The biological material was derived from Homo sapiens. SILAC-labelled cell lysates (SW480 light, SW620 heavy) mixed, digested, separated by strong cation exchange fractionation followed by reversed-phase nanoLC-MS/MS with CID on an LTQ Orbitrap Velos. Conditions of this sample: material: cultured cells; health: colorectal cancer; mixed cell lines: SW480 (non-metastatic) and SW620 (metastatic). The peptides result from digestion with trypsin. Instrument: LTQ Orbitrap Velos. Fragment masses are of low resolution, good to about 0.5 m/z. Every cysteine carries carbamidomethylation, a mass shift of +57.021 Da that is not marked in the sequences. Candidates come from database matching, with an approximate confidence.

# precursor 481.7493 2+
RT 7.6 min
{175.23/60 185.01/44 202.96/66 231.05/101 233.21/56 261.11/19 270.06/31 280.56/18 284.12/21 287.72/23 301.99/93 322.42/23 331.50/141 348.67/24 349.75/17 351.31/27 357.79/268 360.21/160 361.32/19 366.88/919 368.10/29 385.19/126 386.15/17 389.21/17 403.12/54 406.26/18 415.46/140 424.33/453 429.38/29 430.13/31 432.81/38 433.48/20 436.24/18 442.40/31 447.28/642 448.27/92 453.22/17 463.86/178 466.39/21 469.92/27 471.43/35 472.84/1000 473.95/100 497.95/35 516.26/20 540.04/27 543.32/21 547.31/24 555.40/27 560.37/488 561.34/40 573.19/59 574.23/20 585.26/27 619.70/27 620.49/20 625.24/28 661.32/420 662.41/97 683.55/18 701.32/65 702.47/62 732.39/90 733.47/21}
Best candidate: DDATLSGKR
Match confidence: strong, 95%
Molecular formula: C38H67N13O16
Precursor error: +1.2 ppm
Matched intensity: 79%
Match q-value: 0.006
Protein: 28 kDa heat- and acid-stable phosphoprotein (PDAP1, Q13442)
Precursor neutral mass: 961.484 Da
Stretches of unproven order: G7-K8
Fragment assignments:
- 175.23: y1
- 202.96: a2
- 231.05: b2
- 284.12: b3-18
- 301.99: b3
- 331.50: y6(2+)
- 357.79: y7-18(2+)
- 360.21: y3
- 361.32: y3 13C
- 366.88: y7(2+)
- 385.19: b4-18
- 386.15: b4-18 13C
- 403.12: b4
- 424.33: y8(2+)
- 447.28: y4
- 448.27: y4 13C
- 472.84: p-18(2+)
- 516.26: b5
- 543.32: y5-17
- 560.37: y5
- 561.34: y5 13C
- 585.26: b6-18
- 661.32: y6
- 662.41: y6 13C
- 732.39: y7
- 733.47: y7 13C